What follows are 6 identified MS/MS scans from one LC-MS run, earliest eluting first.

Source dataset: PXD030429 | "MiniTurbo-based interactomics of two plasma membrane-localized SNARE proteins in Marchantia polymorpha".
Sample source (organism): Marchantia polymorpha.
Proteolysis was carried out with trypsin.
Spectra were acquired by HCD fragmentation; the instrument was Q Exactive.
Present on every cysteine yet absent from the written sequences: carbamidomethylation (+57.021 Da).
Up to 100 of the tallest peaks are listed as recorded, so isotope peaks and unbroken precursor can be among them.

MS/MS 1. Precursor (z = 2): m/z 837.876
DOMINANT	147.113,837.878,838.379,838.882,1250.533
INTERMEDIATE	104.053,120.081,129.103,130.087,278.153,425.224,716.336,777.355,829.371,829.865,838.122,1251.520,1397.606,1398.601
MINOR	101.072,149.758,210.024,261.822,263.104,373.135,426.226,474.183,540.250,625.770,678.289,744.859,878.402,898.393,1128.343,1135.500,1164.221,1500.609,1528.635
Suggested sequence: NERDYVTQEDFMK - 0.99
Identified fragments: y1 = 147.113; y2 = 278.153; y3 = 425.224; y4 = 540.250; y7 = 898.393; y11++ = 716.336; b5 = 678.289; b6 = 777.355; b7 = 878.402; b9 = 1135.500; b10 = 1250.533; b10++ = 625.770; b11 = 1397.606; b12 = 1528.635; y1-H2O = 129.103; y1-NH3 = 130.087; precursor-NH3++ = 829.371; precursor++ = 837.878; DF internal = 263.104; QED internal = 373.135; TQED internal = 474.183; imm. Q = 101.072; imm. M = 104.053; imm. F = 120.081; y3 isotope = 426.226; precursor-NH3++ isotope = 829.865; precursor++ isotope = 838.379; precursor++ 2nd isotope = 838.882; b11 isotope = 1398.601

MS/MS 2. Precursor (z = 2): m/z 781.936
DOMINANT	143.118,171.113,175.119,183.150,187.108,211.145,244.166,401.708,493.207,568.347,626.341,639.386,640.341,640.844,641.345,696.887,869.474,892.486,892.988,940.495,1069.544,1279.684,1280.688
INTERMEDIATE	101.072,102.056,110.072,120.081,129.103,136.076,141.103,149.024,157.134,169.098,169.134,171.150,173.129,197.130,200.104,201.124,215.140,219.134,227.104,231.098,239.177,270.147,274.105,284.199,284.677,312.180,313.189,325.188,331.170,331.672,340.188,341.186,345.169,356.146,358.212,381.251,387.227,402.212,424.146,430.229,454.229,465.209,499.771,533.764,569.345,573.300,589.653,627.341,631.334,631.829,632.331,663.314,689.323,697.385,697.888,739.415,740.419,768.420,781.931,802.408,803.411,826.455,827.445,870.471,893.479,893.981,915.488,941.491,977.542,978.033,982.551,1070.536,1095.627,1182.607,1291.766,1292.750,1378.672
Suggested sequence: AVLPIENSLGGSIHR - 0.99
Identified fragments: y1 = 175.119; y2 = 312.180; y6 = 626.341; y7 = 739.415; y8 = 826.455; y9 = 940.495; y10 = 1069.544; y11 = 1182.607; y12 = 1279.684; y12++ = 640.341; y13++ = 696.887; b2 = 171.113; b3 = 284.199; b4 = 381.251; y12-H2O++ = 631.334; y12-NH3++ = 631.829; b10-NH3 = 977.542; a2 = 143.118; PIE internal = 340.188; PIEN internal = 454.229; imm. E = 102.056; imm. H = 110.072; y6 isotope = 627.341; y12-NH3++ isotope = 632.331; y12++ isotope = 640.844; y12++ 2nd isotope = 641.345; y13++ isotope = 697.385; y13++ 2nd isotope = 697.888; y7 isotope = 740.419; y9 isotope = 941.491; y12 isotope = 1280.688

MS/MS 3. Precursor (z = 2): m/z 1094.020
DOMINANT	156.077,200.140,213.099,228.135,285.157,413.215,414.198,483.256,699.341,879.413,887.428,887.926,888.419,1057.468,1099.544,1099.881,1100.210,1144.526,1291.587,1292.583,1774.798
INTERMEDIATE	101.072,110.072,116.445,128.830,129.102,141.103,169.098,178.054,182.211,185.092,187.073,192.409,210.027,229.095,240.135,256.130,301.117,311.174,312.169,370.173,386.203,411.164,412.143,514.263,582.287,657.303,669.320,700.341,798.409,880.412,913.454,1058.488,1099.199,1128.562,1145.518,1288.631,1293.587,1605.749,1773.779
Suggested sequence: NIGEPASNLFSGSDVGQTTVGH - 0.99
Identified fragments: y1 = 156.077; y2 = 213.099; y3 = 312.169; y4 = 413.215; y5 = 514.263; y7 = 699.341; y8 = 798.409; y12 = 1144.526; y13 = 1291.587; y16 = 1605.749; y18++ = 887.428; b2 = 228.135; b3 = 285.157; b4 = 414.198; b6 = 582.287; b7 = 669.320; b9-NH3 = 879.413; a2 = 200.140; a4 = 386.203; PA-CO internal = 141.103; PA internal = 169.098; GE internal = 187.073; PAS internal = 256.130; PASN internal = 370.173; PASNL internal = 483.256; imm. Q = 101.072; imm. H = 110.072; y7 isotope = 700.341; b9-NH3 isotope = 880.412; y18++ isotope = 887.926; y13 isotope = 1292.583; y13 2nd isotope = 1293.587

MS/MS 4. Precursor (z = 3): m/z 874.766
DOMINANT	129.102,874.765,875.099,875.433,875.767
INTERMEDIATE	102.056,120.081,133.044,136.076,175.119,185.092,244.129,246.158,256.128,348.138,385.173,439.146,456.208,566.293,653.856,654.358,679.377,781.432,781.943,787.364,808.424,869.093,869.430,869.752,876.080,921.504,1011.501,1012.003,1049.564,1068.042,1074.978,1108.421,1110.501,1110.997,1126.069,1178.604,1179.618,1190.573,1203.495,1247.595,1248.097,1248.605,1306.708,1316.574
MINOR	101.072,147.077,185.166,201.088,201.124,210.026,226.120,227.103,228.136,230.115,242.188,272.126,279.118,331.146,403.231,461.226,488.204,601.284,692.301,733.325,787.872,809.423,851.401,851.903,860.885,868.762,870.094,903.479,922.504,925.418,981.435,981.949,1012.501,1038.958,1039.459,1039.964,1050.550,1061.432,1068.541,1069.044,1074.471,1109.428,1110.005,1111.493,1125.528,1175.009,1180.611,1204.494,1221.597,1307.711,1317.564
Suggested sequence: KDEDLSEEDAALKEQLELYVER - 0.99
Identified fragments: y1 = 175.119; y3 = 403.231; y4 = 566.293; y5 = 679.377; y6 = 808.424; y7 = 921.504; y8 = 1049.564; y9 = 1178.604; y10 = 1306.708; y10++ = 653.856; y13++ = 781.432; y15++ = 903.479; y17++ = 1011.501; y18++ = 1068.042; y21++ = 1247.595; b2 = 244.129; b4 = 488.204; b5 = 601.284; b9 = 1061.432; b11 = 1203.495; b12 = 1316.574; b14++ = 787.364; b15++ = 851.401; b2-H2O = 226.120; b2-NH3 = 227.103; precursor-H2O+++ = 868.762; precursor-NH3+++ = 869.093; precursor+++ = 874.765; imm. Q = 101.072; imm. E = 102.056; imm. Y = 136.076; y10++ isotope = 654.358; b14++ isotope = 787.872; y6 isotope = 809.423; b15++ isotope = 851.903; precursor-NH3+++ isotope = 869.430; precursor+++ isotope = 875.099; precursor+++ 2nd isotope = 875.433; precursor+++ 3rd isotope = 875.767; y7 isotope = 922.504; y17++ isotope = 1012.003; y17++ 2nd isotope = 1012.501; y18++ isotope = 1068.541; y18++ 2nd isotope = 1069.044; b11 isotope = 1204.494; y21++ isotope = 1248.097; y21++ 2nd isotope = 1248.605; y10 isotope = 1307.711

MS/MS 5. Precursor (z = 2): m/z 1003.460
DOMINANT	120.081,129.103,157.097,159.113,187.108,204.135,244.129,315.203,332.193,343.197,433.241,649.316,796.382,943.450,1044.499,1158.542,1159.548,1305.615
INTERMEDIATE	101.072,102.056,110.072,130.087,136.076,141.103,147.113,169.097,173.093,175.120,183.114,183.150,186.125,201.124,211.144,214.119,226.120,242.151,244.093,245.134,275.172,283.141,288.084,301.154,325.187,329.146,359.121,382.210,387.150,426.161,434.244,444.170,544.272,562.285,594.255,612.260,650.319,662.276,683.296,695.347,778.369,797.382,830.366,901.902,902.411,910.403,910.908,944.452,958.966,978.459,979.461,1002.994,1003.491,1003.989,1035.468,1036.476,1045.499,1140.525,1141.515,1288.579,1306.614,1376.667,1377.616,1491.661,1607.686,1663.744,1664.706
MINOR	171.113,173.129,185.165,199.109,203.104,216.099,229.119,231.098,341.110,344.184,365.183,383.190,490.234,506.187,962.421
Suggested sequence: SVGVGDDAFNTFFSETGAGK - 0.99
Identified fragments: y1 = 147.113; y2 = 204.135; y3 = 275.172; y4 = 332.193; y5 = 433.241; y6 = 562.285; y7 = 649.316; y8 = 796.382; y9 = 943.450; y10 = 1044.499; y11 = 1158.542; y12 = 1305.615; y14 = 1491.661; y16 = 1663.744; y18++ = 910.403; b2 = 187.108; b3 = 244.129; b4 = 343.197; b10 = 962.421; y1-H2O = 129.103; y1-NH3 = 130.087; y2-H2O = 186.125; y6-H2O = 544.272; y8-H2O = 778.369; y11-H2O = 1140.525; y11-NH3 = 1141.515; y12-NH3 = 1288.579; y18-NH3++ = 901.902; b2-H2O = 169.097; b3-H2O = 226.120; b4-H2O = 325.187; b5-H2O = 382.210; b7-H2O = 612.260; b8-H2O = 683.296; b9-H2O = 830.366; a2 = 159.113; a4 = 315.203; VG internal = 157.097; ET-CO internal = 203.104; GVG internal = 214.119; NT internal = 216.099; ET internal = 231.098; GDD internal = 288.084; GVGD internal = 329.146; GDDA internal = 359.121; VGDD internal = 387.150; imm. E = 102.056; imm. F = 120.081; b3 isotope = 245.134; y5 isotope = 434.244; y7 isotope = 650.319; y8 isotope = 797.382; y18-NH3++ isotope = 902.411; y18++ isotope = 910.908; y9 isotope = 944.452; y10 isotope = 1045.499; y11 isotope = 1159.548; y12 isotope = 1306.614

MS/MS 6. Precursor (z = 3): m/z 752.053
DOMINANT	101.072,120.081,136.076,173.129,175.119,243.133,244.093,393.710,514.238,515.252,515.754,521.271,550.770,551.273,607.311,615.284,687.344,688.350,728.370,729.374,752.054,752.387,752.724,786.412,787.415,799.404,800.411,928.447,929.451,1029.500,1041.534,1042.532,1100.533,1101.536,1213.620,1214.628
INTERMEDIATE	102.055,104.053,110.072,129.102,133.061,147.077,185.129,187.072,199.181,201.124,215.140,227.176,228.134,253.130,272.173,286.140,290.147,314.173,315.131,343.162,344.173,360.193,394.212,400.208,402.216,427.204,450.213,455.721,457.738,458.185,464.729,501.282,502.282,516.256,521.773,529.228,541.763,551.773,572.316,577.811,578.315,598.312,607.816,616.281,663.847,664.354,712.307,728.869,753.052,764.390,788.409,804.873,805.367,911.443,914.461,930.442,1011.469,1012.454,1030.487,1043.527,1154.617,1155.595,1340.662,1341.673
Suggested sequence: RGSTVADVQDALLEAITSHDR - 0.99
Identified fragments: y1 = 175.119; y2 = 290.147; y3 = 427.204; y4 = 514.238; y5 = 615.284; y6 = 728.370; y7 = 799.404; y7++ = 400.208; y8 = 928.447; y8++ = 464.729; y9 = 1041.534; y9++ = 521.271; y10 = 1154.617; y10++ = 577.811; b5 = 501.282; b6 = 572.316; b7 = 687.344; b7++ = 344.173; b8 = 786.412; b8++ = 393.710; b9 = 914.461; b9++ = 457.738; b10 = 1029.500; b10++ = 515.252; b11 = 1100.533; b11++ = 550.770; b12 = 1213.620; b12++ = 607.311; b13++ = 663.847; y8-H2O++ = 455.721; b11-H2O++ = 541.763; b12-H2O++ = 598.312; precursor+++ = 752.054; TV-CO internal = 173.129; AL internal = 185.129; AD internal = 187.072; LL-CO internal = 199.181; TV internal = 201.124; IT internal = 215.140; LL internal = 227.176; VQ internal = 228.134; LE internal = 243.133; QD internal = 244.093; VAD internal = 286.140; LEA internal = 314.173; QDA internal = 315.131; DVQ internal = 343.162; DVQD internal = 458.185; imm. Q = 101.072; imm. E = 102.055; imm. H = 110.072; b8++ isotope = 394.212; b5 isotope = 502.282; b10++ isotope = 515.754; b10++ 2nd isotope = 516.256; y9++ isotope = 521.773; b11++ isotope = 551.273; b11++ 2nd isotope = 551.773; y10++ isotope = 578.315; b12++ isotope = 607.816; y5 isotope = 616.281; b13++ isotope = 664.354; b7 isotope = 688.350; y6 isotope = 729.374; precursor+++ isotope = 752.387; precursor+++ 2nd isotope = 752.724; precursor+++ 3rd isotope = 753.052; b8 isotope = 787.415; y7 isotope = 800.411; y8 isotope = 929.451; y9 isotope = 1042.532; y9 2nd isotope = 1043.527; b11 isotope = 1101.536; b12 isotope = 1214.628